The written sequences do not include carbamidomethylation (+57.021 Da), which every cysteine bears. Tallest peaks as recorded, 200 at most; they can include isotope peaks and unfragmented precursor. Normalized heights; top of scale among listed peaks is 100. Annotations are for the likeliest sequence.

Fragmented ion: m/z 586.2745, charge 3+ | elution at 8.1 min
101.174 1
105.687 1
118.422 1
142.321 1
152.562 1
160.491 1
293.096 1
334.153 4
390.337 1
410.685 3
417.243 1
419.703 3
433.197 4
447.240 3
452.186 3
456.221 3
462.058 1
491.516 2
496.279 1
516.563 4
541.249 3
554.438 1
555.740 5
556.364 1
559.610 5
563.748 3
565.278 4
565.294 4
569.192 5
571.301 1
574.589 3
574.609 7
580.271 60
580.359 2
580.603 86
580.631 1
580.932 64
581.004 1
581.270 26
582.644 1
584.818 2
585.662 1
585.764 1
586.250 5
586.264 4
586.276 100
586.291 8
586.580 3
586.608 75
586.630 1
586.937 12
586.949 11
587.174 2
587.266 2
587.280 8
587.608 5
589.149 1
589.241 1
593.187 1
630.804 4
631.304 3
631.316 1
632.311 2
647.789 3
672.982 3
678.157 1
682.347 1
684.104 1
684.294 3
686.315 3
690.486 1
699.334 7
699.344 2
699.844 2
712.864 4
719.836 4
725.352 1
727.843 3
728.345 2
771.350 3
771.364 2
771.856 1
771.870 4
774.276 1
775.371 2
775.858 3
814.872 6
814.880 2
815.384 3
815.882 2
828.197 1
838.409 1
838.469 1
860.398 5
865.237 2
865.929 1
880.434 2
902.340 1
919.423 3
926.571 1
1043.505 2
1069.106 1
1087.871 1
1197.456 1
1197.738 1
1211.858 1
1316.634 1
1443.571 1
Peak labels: 419.703 (b8^2); 563.748 (b12^2); 580.271 (precursor-H2O^3); 580.603 (precursor-NH3^3); 580.932 (precursor-NH3^3 13C); 581.270 (precursor-NH3^3 13C2); 586.276 (precursor^3); 586.608 (precursor^3 13C); 586.937 (precursor^3 13C2); 587.266 (precursor^3 13C3); 630.804 (y13^2); 631.304 (y13^2 13C); 631.316 (y6); 647.789 (b14-NH3^2); 699.334 (y14^2); 727.843 (y15^2); 728.345 (y15^2 13C); 771.364 (y16^2); 771.870 (y16^2 13C); 775.371 (y8); 814.880 (y17^2); 815.384 (y17^2 13C); 815.882 (y17^2 13C2); 919.423 (y10)
Candidate: QSSGHGRQGSGSGQSPSR 0.90
Formula: C66H109N29O28 | Theoretical neutral mass: 1755.7997 Da | Bond coverage: 8 of 17 | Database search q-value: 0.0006 | Neutral mass: 1755.802 Da | Order not fixed by the main ion series: G6-Q8, G9-S10, G11-S12, G13-R18

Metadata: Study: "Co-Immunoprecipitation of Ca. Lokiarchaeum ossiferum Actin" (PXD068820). The material is from Candidatus Lokiarchaeum ossiferum. Experimental condition: material: formaldehyde-crosslinked cell lysate; treatment: anti-Lokiactin antibody pull-down; extract: immunoprecipitation, on-bead digest. The digest was prepared with trypsin. Instrument for these spectra: timsTOF HT.